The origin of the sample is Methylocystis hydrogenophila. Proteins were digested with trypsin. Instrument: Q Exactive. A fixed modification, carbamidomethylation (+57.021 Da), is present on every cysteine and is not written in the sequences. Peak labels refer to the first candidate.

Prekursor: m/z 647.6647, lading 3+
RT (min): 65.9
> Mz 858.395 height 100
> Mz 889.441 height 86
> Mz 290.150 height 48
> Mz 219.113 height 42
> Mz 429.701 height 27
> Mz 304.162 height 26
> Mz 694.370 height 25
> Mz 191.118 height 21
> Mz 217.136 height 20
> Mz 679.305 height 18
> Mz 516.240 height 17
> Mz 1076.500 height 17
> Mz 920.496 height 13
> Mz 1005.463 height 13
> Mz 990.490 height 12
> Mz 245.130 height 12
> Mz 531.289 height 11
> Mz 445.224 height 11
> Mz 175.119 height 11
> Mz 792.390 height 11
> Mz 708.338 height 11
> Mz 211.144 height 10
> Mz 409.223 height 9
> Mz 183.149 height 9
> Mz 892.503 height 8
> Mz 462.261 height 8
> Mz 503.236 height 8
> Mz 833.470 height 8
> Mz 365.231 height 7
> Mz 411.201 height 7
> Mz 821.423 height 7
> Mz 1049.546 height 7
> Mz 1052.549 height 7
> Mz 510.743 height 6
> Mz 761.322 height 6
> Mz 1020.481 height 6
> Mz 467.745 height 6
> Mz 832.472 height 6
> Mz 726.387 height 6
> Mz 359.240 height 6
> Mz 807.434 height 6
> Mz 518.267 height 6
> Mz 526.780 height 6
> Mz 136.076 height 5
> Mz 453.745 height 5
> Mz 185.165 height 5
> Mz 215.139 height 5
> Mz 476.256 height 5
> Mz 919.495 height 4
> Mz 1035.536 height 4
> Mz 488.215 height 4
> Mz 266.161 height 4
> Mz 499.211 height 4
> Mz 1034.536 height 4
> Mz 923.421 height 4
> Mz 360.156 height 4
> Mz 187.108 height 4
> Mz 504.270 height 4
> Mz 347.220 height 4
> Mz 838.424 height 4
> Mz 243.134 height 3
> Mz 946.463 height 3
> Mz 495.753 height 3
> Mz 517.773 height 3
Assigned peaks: 175.119: y1 | 304.162: y2 | 516.240: y4 | 679.305: y5 | 792.390: y6 | 889.441: y7 | 445.224: y7++ | 990.490: y8 | 495.753: y8++ | 266.161: b2 | 365.231: b3 | 838.424: b7 | 476.256: b8++ | 1052.549: b9 | 526.780: b9++ | 499.211: y4-NH3 | 347.220: b3-H2O | 411.201: b7-NH3++ | 467.745: b8-NH3++ | 1034.536: b9-H2O | 517.773: b9-H2O++ | 518.267: b9-NH3++ | 360.156: int PFD | 136.076: imm. Y | 1035.536: b9-H2O isotope
Top candidate: HKVPFDNLTPLYPDER
Posterior probability: 99%
Formula: C89H133N23O26; Calculated mass: 1939.9792 Da; Error: -3.6 ppm; Share of listed intensity explained: 35%; Measured neutral mass: 1939.972 Da; Order not fixed by the main ion series: H1-K2, P4-N7, P13-D14